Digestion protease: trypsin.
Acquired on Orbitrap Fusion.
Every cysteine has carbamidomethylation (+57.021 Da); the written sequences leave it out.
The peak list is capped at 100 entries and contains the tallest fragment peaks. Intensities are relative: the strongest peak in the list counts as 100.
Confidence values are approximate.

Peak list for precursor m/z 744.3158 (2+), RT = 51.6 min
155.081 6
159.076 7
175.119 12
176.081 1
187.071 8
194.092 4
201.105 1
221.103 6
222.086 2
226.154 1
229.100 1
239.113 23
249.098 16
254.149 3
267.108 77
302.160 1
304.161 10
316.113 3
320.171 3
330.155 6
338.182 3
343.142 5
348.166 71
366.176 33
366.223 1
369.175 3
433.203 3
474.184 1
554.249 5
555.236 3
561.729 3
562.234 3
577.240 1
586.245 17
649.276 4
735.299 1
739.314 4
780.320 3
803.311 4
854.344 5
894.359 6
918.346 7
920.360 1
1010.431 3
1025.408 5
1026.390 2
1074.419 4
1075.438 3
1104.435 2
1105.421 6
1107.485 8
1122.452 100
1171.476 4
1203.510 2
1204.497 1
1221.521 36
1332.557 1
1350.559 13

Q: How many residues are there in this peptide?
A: The peptide has 12 residues.

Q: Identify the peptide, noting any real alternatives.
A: HEVPMNMSEEER, 95%

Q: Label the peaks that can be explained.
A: 1122.452 is y9 | 267.108 is b2 | 348.166 is b3-H2O | 1221.521 is y10 | 366.176 is b3 | 239.113 is a2 | 249.098 is b2-H2O | 1350.559 is y11 | 175.119 is y1 | 304.161 is y2 | 894.359 is y7 | 1105.421 is y9-NH3 | 343.142 is internal-PMN | 1025.408 is y8 | 649.276 is y5 | 562.234 is y9++ 13C | 338.182 is a3 | 780.320 is y6 | 561.729 is y9++ | 433.203 is y3 | 1104.435 is y9-H2O | 1203.510 is y10-H2O | 229.100 is internal-PM | 1332.557 is y11-H2O | 1204.497 is y10-NH3 | 201.105 is internal-PM-CO | 474.184 is internal-PMNM
Looks chimeric with: DAEPGVDTM(+15.99)CGYR [z=2] - 187.071 is b2 | 316.113 is b3 | 555.236 is y4 | 803.311 is y6 | 918.346 is y7